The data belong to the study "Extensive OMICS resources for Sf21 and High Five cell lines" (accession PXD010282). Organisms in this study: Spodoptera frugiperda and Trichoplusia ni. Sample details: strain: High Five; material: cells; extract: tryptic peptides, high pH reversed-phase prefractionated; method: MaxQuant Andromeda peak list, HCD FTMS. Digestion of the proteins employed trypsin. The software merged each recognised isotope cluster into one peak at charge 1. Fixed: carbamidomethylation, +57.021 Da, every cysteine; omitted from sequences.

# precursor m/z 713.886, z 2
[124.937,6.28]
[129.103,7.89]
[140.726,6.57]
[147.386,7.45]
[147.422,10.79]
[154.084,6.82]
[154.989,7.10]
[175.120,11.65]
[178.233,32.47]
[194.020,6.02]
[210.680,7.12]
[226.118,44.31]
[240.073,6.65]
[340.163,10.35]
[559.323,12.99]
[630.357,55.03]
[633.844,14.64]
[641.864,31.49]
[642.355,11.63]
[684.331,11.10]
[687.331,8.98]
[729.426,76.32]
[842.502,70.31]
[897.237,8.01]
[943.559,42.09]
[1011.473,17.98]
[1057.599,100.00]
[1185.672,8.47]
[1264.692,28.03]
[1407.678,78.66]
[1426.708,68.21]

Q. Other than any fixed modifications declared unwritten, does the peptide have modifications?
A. No modifications to list.

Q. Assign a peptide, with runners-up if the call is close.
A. GSPQNTLVAGVVER
Reliability: 0.99

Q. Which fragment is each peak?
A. y1 175.120 | int. PQ 226.118 | int. PQN 340.163 | y5 559.323 | y6 630.357 | y12^2 641.864 | y7 729.426 | y8 842.502 | y9 943.559 | y10 1057.599 | y11 1185.672 | y12-18 1264.692

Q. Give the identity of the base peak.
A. The peak at m/z 1057.599 is assigned to y10, which represents the last 10 residues (NTLVAGVVER), charge 1+.

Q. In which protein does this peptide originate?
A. Inositol-3-phosphate synthase (LOC113499177, A0A7E5W4A1, Trichoplusia ni), residues 279 to 292.

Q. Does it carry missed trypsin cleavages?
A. None.

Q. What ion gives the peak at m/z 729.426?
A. Peak m/z 729.426 -> y7: the last 7 residues (VAGVVER), charge 1+.